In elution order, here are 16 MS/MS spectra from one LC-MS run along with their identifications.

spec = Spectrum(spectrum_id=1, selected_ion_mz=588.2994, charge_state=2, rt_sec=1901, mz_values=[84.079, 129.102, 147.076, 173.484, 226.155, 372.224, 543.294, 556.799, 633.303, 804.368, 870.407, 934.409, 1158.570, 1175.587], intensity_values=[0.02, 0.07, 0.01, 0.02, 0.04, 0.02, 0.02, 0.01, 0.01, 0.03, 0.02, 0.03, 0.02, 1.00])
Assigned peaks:
- 147.08: y1
- 372.22: y3
- 633.30: y5
- 934.41: y7
- 543.29: b4
- 804.37: b6
- 870.41: y7-CH4SO
- 1175.59: precursor
Plausible peptides:
- KLWDM(ox)NPKQ - 0.90
Backbone bonds with an ion: 4 of 8 | Protein's organism: Homo sapiens

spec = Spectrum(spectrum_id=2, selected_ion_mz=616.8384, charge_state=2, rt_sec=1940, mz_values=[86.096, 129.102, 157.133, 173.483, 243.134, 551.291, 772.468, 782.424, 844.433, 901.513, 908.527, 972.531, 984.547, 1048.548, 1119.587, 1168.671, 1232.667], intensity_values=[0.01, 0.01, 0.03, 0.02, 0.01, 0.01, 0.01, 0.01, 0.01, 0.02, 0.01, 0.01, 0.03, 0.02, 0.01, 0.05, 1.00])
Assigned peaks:
- 772.47: y6
- 901.51: y7
- 1048.55: y8
- 844.43: b7
- 972.53: b8
- 551.29: b9++
- 243.13: y2-H2O
- 984.55: y8-CH4SO
- 908.53: b8-CH4SO
- 157.13: a2
- 1232.67: precursor
- 86.10: Imm-L/I
Plausible peptides:
- ALM(ox)EQRVKEL - 0.90
Backbone bonds with an ion: 6 of 9 | Protein's organism: Homo sapiens

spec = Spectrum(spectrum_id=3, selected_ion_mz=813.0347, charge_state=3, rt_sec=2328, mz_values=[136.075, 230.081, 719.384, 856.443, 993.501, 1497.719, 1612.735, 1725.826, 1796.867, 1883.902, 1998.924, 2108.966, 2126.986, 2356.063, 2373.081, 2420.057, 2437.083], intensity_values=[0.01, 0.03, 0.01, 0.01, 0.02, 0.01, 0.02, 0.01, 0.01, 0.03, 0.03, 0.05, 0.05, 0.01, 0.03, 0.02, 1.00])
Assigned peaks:
- 719.38: y6
- 856.44: y7
- 993.50: y8
- 1497.72: y13
- 1612.74: y14
- 1725.83: y15
- 1796.87: y16
- 1883.90: y17
- 1998.92: y18
- 2126.99: y19
- 2108.97: y19-H2O
- 2437.08: precursor
- 136.08: Imm-Y
Plausible peptides:
- YM(ox)QDSAIDSSSKDHHWSRGTL - 0.99
Backbone bonds with an ion: 10 of 20 | Protein's organism: Homo sapiens

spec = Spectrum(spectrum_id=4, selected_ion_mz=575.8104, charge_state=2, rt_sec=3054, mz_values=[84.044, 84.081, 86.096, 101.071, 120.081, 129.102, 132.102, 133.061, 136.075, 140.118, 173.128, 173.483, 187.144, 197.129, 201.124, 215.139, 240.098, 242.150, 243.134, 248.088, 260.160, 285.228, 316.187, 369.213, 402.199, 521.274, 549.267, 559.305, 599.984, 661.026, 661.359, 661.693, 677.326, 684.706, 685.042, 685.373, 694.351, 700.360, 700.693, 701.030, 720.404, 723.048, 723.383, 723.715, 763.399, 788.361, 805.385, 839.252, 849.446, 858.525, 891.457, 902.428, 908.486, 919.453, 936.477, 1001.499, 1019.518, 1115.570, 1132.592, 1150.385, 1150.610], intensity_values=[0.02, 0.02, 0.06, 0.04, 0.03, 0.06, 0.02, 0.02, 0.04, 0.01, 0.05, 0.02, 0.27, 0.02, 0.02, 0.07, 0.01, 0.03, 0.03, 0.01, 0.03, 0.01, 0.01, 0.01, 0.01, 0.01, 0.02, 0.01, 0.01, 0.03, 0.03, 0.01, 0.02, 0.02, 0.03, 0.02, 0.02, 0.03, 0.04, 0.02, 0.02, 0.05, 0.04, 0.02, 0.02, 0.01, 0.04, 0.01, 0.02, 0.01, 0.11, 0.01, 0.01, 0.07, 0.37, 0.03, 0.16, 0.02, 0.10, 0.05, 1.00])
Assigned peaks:
- 132.10: y1
- 260.16: y2
- 720.40: y6
- 849.45: y7
- 936.48: y8
- 215.14: b2
- 559.31: b5
- 763.40: b7
- 891.46: b8
- 1019.52: b9
- 242.15: y2-H2O
- 243.13: y2-NH3
- 919.45: y8-NH3
- 197.13: b2-H2O
- 1001.50: b9-H2O
- 187.14: a2
- 1150.61: precursor
- 402.20: internal SEKG
- 84.04: Imm-E-H2O
- 84.08: Imm-K-NH3
- 86.10: Imm-L/I
- 101.07: Imm-Q
- 120.08: Imm-F
Plausible peptides:
- TLSEKGFQQI - 0.98
Backbone bonds with an ion: 7 of 9 | Protein's organism: Homo sapiens

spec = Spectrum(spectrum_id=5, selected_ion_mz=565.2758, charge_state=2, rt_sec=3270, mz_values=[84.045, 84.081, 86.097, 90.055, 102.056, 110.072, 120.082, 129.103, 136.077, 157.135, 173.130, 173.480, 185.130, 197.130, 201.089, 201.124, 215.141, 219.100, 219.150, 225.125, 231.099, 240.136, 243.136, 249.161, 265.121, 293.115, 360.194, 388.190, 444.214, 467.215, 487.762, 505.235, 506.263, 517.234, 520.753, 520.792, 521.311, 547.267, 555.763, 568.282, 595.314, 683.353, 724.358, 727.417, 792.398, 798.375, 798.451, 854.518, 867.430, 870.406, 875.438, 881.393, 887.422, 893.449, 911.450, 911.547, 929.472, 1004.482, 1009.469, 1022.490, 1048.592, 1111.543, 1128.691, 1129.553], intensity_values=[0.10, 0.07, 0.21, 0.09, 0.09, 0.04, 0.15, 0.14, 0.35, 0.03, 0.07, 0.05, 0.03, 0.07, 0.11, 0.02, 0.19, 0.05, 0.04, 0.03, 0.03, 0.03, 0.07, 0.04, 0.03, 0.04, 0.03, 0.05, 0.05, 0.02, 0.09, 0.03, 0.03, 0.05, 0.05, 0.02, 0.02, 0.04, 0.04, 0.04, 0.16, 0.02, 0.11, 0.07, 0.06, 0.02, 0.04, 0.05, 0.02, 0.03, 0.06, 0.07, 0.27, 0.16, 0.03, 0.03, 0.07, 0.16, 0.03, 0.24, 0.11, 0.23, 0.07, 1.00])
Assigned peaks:
- 90.06: y1
- 219.10: y2
- 467.22: y4
- 595.31: y5
- 724.36: y6
- 887.42: y7
- 444.21: y7++
- 243.14: b2
- 911.45: b7
- 520.75: b8++
- 201.09: y2-H2O
- 225.13: b2-H2O
- 388.19: b3-H2O
- 517.23: b4-H2O
- 792.40: b6-H2O
- 893.45: b7-H2O
- 1022.49: b8-H2O
- 102.06: a1
- 215.14: a2
- 1129.55: precursor
- 231.10: internal TE
- 265.12: internal YE-CO
- 293.12: internal YE
- 506.26: internal EKFT
- 568.28: internal YEKF
- 84.05: Imm-E-H2O
- 84.08: Imm-K-NH3
- 86.10: Imm-L/I
- 120.08: Imm-F
- 136.08: Imm-Y
Plausible peptides:
- ELYEKFTEA - 0.99
Backbone bonds with an ion: 6 of 8 | Protein's organism: Homo sapiens

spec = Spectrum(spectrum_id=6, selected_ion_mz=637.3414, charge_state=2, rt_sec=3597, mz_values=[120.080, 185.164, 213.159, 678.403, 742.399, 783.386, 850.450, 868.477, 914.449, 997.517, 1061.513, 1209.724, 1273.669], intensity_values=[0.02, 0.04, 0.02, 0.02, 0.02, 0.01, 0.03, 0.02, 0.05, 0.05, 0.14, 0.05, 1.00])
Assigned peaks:
- 742.40: y6
- 914.45: y8
- 1061.51: y9
- 213.16: b2
- 678.40: y6-CH4SO
- 850.45: y8-CH4SO
- 997.52: y9-CH4SO
- 185.16: a2
- 1273.67: precursor
- 120.08: Imm-F
Plausible peptides:
- VLFGDGHRLIM(ox) - 0.90
Backbone bonds with an ion: 3 of 10 | Protein's organism: Homo sapiens

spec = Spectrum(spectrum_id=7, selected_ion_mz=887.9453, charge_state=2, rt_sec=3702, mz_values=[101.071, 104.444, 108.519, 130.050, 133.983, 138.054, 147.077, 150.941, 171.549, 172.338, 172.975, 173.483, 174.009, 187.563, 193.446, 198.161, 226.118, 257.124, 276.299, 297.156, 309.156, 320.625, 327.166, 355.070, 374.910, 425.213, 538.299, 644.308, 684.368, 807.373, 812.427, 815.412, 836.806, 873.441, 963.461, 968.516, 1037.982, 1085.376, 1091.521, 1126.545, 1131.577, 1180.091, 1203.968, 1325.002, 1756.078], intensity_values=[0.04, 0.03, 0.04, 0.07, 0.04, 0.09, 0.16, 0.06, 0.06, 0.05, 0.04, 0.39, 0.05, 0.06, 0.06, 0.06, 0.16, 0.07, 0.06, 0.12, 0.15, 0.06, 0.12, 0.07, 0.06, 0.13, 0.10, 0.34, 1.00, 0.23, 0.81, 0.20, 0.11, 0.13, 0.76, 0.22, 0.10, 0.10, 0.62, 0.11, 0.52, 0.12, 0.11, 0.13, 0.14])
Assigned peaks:
- 147.08: y1
- 684.37: y6
- 812.43: y7
- 968.52: y9
- 1131.58: y10
- 644.31: b6
- 807.37: b7
- 963.46: b9
- 1091.52: b10
- 130.05: y1-NH3
- 226.12: internal PQ
- 257.12: internal QQ
- 297.16: internal QPA
- 309.16: internal PQT-H2O
- 327.17: internal PQT
- 425.21: internal QPAQ
- 538.30: internal PAQQL
- 101.07: Imm-Q
Plausible peptides:
- AM(ox)PQTVYGVQPAQQLQ - 0.90
Backbone bonds with an ion: 5 of 15 | Protein's organism: Homo sapiens

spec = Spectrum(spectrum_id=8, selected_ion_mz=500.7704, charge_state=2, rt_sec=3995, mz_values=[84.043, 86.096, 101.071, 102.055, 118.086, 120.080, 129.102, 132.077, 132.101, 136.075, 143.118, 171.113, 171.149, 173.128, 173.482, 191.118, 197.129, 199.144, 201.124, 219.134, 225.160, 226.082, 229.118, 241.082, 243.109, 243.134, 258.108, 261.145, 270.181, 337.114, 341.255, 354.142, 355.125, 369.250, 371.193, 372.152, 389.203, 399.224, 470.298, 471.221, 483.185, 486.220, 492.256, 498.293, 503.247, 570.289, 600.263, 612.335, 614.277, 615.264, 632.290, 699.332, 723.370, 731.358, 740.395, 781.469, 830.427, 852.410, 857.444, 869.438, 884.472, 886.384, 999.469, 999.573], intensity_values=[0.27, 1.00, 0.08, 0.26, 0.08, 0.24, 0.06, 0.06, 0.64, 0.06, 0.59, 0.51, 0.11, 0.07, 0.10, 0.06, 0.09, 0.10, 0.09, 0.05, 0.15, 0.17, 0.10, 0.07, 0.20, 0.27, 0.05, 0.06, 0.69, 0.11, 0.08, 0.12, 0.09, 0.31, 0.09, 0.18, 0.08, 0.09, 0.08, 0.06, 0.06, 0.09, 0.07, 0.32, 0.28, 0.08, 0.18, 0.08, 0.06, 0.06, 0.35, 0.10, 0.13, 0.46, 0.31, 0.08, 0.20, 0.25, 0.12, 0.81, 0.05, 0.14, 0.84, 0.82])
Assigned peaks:
- 132.10: y1
- 261.15: y2
- 389.20: y3
- 503.25: y4
- 632.29: y5
- 731.36: y6
- 830.43: y7
- 171.11: b2
- 270.18: b3
- 369.25: b4
- 498.29: b5
- 612.34: b6
- 740.40: b7
- 869.44: b8
- 243.13: y2-H2O
- 371.19: y3-H2O
- 486.22: y4-NH3
- 614.28: y5-H2O
- 615.26: y5-NH3
- 723.37: b7-NH3
- 852.41: b8-NH3
- 143.12: a2
- 341.26: a4
- 470.30: a5
- 492.26: precursor-NH3++
- 171.15: internal VV-CO
- 199.14: internal VV
- 201.12: internal VE-CO
- 229.12: internal VE
- 243.11: internal NQ
- 258.11: internal QE
- 354.14: internal ENQ-H2O
- 372.15: internal ENQ
- 471.22: internal VENQ
- 86.10: Imm-L/I
- 101.07: Imm-Q
- 102.06: Imm-E
Plausible peptides:
- GLVVENQEL - 0.99
Backbone bonds with an ion: 7 of 8 | Protein's organism: Homo sapiens

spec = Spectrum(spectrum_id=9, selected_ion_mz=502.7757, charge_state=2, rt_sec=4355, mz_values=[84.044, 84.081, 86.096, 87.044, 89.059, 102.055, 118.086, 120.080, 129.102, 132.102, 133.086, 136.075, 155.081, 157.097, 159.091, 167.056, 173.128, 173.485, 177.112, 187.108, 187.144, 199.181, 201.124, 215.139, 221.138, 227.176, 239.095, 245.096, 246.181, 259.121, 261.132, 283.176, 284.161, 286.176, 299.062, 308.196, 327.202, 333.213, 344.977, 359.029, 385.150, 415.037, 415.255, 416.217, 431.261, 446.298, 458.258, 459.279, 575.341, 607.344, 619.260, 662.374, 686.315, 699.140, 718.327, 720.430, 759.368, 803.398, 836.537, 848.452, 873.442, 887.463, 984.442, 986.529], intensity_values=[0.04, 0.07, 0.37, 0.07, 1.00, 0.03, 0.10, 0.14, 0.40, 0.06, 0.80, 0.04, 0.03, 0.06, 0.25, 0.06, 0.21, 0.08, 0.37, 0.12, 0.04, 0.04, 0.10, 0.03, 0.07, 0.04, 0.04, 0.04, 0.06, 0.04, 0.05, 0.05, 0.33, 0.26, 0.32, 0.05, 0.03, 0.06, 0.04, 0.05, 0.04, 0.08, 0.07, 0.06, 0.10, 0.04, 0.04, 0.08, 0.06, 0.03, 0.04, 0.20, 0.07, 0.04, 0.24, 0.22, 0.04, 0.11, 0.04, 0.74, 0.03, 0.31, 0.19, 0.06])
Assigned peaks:
- 118.09: y1
- 246.18: y2
- 333.21: y3
- 446.30: y4
- 575.34: y5
- 662.37: y6
- 848.45: y7
- 157.10: b2
- 759.37: b7
- 887.46: b8
- 215.14: y4-NH3++
- 416.22: y7-NH3++
- 129.10: a2
- 458.26: internal ELSK
- 84.04: Imm-E-H2O
- 84.08: Imm-K-NH3
- 86.10: Imm-L/I
- 102.06: Imm-E
- 159.09: Imm-W
Plausible peptides:
- GVWSELSKV - 0.99
Backbone bonds with an ion: 7 of 8 | Protein's organism: Homo sapiens

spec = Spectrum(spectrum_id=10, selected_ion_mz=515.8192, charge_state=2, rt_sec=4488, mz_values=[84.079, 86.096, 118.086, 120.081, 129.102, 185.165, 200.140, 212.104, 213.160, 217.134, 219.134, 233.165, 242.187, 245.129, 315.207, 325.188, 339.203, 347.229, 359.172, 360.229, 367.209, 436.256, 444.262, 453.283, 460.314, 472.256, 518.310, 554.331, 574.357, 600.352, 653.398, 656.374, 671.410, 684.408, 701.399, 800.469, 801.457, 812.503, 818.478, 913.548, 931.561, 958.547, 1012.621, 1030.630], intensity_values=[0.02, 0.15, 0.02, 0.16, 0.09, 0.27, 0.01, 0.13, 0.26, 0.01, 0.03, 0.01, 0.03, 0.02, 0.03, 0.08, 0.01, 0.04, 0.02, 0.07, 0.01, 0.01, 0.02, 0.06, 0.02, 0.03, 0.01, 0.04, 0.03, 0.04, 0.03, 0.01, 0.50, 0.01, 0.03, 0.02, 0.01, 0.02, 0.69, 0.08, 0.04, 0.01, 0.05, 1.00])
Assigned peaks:
- 118.09: y1
- 219.13: y2
- 347.23: y3
- 460.31: y4
- 574.36: y5
- 671.41: y6
- 818.48: y7
- 931.56: y8
- 213.16: b2
- 360.23: b3
- 684.41: b6
- 812.50: b7
- 913.55: b8
- 653.40: y6-H2O
- 800.47: y7-H2O
- 801.46: y7-NH3
- 185.17: a2
- 1030.63: precursor
- 212.10: internal PN
- 217.13: internal FP-CO
- 242.19: internal LK
- 245.13: internal FP
- 325.19: internal PNL
- 359.17: internal FPN
- 453.28: internal PNLK
- 472.26: internal LFPN
- 554.33: internal PNLKT
- 86.10: Imm-L/I
- 120.08: Imm-F
Plausible peptides:
- VLFPNLKTV - 0.99
Backbone bonds with an ion: 8 of 8 | Protein's organism: Homo sapiens

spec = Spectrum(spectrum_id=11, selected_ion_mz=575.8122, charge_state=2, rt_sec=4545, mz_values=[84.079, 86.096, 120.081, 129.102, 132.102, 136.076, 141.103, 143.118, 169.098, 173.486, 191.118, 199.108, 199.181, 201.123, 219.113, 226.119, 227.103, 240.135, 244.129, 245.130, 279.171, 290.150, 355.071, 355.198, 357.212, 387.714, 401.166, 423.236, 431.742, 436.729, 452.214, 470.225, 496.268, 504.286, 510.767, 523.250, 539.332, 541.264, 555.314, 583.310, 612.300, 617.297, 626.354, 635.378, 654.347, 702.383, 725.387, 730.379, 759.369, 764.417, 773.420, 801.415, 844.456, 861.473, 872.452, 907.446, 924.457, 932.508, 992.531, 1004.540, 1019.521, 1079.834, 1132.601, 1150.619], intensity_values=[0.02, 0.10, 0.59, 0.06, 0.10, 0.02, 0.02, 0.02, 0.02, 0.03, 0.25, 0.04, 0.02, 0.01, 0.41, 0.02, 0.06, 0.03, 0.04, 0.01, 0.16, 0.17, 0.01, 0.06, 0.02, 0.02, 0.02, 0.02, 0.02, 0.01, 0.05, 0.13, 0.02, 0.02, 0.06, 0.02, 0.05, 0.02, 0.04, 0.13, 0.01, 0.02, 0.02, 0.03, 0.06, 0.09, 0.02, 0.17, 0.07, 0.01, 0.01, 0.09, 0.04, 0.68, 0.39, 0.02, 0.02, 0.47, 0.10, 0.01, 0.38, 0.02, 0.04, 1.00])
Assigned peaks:
- 132.10: y1
- 279.17: y2
- 635.38: y5
- 764.42: y6
- 861.47: y7
- 932.51: y8
- 219.11: b2
- 290.15: b3
- 759.37: b7
- 872.45: b8
- 436.73: b8++
- 1019.52: b9
- 191.12: a2
- 844.46: a8
- 1150.62: precursor
- 141.10: internal AP-CO
- 169.10: internal AP
- 199.11: internal PE-CO
- 227.10: internal PE
- 240.14: internal AAP
- 244.13: internal KD
- 355.20: internal PEK
- 357.21: internal KDI
- 470.23: internal PEKD
- 583.31: internal PEKDI
- 730.38: internal PEKDIF
- 86.10: Imm-L/I
- 120.08: Imm-F
Plausible peptides:
- FAAPEKDIFL - 0.99
Backbone bonds with an ion: 7 of 9 | Protein's organism: Homo sapiens

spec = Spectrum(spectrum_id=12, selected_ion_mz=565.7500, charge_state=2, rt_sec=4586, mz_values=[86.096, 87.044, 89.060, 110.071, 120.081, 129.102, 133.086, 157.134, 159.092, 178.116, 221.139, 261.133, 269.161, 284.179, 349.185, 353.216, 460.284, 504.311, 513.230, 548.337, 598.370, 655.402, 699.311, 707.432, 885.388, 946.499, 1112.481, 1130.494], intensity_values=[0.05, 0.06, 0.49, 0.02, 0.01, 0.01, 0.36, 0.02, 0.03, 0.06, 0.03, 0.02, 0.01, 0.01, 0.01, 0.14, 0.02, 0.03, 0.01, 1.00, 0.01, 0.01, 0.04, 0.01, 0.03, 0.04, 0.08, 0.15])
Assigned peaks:
- 269.16: y2
- 513.23: y4
- 699.31: y5
- 885.39: y6
- 1130.49: precursor
- 86.10: Imm-L/I
- 110.07: Imm-H
- 159.09: Imm-W
Plausible peptides:
- SGTWWDEHL - 0.90
Backbone bonds with an ion: 4 of 8 | Protein's organism: Homo sapiens

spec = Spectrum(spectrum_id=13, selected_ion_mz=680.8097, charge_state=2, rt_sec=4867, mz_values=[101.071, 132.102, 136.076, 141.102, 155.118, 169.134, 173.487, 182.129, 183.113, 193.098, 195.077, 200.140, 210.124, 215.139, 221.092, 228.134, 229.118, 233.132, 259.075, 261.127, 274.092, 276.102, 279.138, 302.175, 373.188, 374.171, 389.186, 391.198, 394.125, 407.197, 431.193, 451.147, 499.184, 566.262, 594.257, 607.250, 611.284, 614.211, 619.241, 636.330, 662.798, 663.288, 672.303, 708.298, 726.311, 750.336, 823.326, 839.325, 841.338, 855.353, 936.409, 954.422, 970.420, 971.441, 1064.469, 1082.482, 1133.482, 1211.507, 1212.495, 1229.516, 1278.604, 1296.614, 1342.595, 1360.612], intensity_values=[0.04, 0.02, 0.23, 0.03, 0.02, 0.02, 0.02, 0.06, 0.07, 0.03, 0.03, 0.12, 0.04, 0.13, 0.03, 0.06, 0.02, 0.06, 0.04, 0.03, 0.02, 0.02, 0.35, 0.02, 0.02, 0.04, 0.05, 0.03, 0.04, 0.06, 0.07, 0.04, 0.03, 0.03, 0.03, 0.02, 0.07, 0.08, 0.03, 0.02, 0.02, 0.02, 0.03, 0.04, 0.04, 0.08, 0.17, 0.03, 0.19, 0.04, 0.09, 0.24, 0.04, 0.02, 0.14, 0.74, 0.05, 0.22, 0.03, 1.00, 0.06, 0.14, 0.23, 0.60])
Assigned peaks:
- 132.10: y1
- 279.14: y2
- 407.20: y3
- 750.34: y6
- 970.42: y8
- 1133.48: y9
- 228.13: b2
- 391.20: b3
- 611.28: b5
- 726.31: b6
- 841.34: b7
- 954.42: b8
- 1082.48: b9
- 1229.52: b10
- 215.14: y2-CH4SO
- 261.13: y2-H2O
- 389.19: y3-H2O
- 210.12: b2-H2O
- 373.19: b3-H2O
- 374.17: b3-NH3
- 431.19: b4-NH3
- 594.26: b5-NH3
- 708.30: b6-H2O
- 823.33: b7-H2O
- 936.41: b8-H2O
- 1064.47: b9-H2O
- 1211.51: b10-H2O
- 1212.50: b10-NH3
- 101.07: a1
- 200.14: a2
- 672.30: precursor-NH3++
- 1360.61: precursor
- 193.10: internal YG-CO
- 221.09: internal YG
- 229.12: internal DL
- 276.10: internal QM(ox)
- 394.13: internal YDD
- 451.15: internal GYDD
- 499.18: internal YGYD
- 136.08: Imm-Y
Plausible peptides:
- QVYGYDDLQM(ox)L - 0.99
Backbone bonds with an ion: 8 of 10 | Protein's organism: Homo sapiens

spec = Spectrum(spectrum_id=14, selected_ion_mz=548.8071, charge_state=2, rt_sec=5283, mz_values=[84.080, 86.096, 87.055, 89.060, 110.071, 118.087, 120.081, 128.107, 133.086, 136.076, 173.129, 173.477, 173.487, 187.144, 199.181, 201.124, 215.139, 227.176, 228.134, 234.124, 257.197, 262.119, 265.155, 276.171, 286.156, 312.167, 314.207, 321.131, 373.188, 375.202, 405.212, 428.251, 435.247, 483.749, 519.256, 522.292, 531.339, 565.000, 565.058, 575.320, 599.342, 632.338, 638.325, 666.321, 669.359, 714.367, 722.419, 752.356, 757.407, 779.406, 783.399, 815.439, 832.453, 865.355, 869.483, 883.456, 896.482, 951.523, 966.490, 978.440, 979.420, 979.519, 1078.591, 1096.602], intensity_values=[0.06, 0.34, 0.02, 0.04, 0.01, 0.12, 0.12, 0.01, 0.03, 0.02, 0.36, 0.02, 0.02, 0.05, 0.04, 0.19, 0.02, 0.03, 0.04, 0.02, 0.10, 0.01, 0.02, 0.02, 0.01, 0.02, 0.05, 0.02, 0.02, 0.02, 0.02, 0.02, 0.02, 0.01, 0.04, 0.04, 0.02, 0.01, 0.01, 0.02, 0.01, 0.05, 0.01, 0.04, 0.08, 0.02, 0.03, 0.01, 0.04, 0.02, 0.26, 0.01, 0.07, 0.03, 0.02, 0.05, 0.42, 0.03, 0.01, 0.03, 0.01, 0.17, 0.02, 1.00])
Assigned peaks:
- 118.09: y1
- 265.16: y2
- 522.29: y4
- 669.36: y5
- 783.40: y6
- 896.48: y7
- 201.12: b2
- 314.21: b3
- 428.25: b4
- 575.32: b5
- 832.45: b7
- 979.52: b8
- 815.44: b7-NH3
- 173.13: a2
- 951.52: a8
- 1096.60: precursor
- 199.18: internal LI-CO
- 227.18: internal LI
- 228.13: internal IN
- 234.12: internal NF-CO
- 262.12: internal NF
- 276.17: internal FK
- 375.20: internal INF
- 405.21: internal FKE
- 519.26: internal NFKE
- 84.08: Imm-K-NH3
- 86.10: Imm-L/I
- 87.06: Imm-N
- 120.08: Imm-F
Plausible peptides:
- SLINFKEFV - 0.99
Backbone bonds with an ion: 6 of 8 | Protein's organism: Homo sapiens

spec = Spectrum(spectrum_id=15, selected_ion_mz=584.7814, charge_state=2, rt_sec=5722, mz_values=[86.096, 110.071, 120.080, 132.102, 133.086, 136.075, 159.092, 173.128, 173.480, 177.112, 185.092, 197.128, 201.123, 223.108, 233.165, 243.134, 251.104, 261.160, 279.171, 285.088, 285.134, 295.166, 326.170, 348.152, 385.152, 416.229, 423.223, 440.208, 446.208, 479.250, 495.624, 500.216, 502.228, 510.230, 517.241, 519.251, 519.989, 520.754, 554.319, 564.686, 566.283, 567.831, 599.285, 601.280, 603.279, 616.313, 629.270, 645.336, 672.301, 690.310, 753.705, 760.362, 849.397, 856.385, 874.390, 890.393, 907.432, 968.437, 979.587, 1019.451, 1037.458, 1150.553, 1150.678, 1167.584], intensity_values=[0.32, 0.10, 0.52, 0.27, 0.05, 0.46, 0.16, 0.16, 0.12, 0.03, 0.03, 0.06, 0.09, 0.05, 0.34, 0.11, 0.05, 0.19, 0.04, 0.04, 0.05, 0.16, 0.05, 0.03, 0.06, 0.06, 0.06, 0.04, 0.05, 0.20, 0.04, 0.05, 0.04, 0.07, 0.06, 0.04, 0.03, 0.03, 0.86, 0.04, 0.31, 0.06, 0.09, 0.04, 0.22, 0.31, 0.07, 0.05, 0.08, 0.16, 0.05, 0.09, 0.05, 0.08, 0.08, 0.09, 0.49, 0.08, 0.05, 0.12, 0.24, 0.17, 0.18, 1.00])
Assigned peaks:
- 132.10: y1
- 295.17: y2
- 479.25: y4
- 566.28: y5
- 968.44: y8
- 201.12: b2
- 502.23: b4
- 603.28: b5
- 690.31: b6
- 874.39: b8
- 1037.46: b9
- 672.30: b6-H2O
- 856.39: b8-H2O
- 1019.45: b9-H2O
- 173.13: a2
- 86.10: Imm-L/I
- 136.08: Imm-Y
- 159.09: Imm-W
Plausible peptides:
- SLWDTSPSYI - 0.99
Backbone bonds with an ion: 6 of 9 | Protein's organism: Homo sapiens
Another precursor seems to contribute: FLFDTQHFI, charge 2, m/z 584.30; its peaks: b2 261.16, y2 279.17, y3 416.23, y5 645.34, y6 760.36, y7 907.43

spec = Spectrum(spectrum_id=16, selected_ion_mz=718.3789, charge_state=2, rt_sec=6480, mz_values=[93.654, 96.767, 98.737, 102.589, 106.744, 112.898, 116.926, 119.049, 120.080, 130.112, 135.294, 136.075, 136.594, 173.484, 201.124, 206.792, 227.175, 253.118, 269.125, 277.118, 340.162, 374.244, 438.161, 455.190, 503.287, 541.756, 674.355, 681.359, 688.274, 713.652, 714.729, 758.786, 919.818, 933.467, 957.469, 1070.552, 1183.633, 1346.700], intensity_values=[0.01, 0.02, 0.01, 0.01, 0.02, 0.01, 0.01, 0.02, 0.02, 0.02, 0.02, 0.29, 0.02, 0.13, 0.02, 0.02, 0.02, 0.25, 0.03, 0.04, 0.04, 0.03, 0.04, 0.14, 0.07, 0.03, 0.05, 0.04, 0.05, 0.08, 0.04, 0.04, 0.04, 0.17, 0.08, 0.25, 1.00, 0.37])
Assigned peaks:
- 253.12: y2
- 933.47: y9
- 227.18: b2
- 374.24: b3
- 503.29: b4
- 957.47: b9
- 1070.55: b10
- 1183.63: b11
- 1346.70: b12
- 269.13: internal PGN
- 277.12: internal FE
- 340.16: internal PGNA
- 455.19: internal PGNAD
- 120.08: Imm-F
- 136.08: Imm-Y
Plausible peptides:
- LLFEPGNADILYA - 0.99
Backbone bonds with an ion: 7 of 12 | Protein's organism: Homo sapiens

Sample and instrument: Taxonomy: Homo sapiens. Conditions of this sample: run type: fraction series; strain: SK-N-MC expressing HLA-A*02:01; material: cells; health: Ewing sarcoma; treatment: untreated; extract: HLA class I peptides (bb7.2 immunoprecipitation); fraction: 8. No protease step here; the peptides were measured undigested. Spectra from Orbitrap Fusion.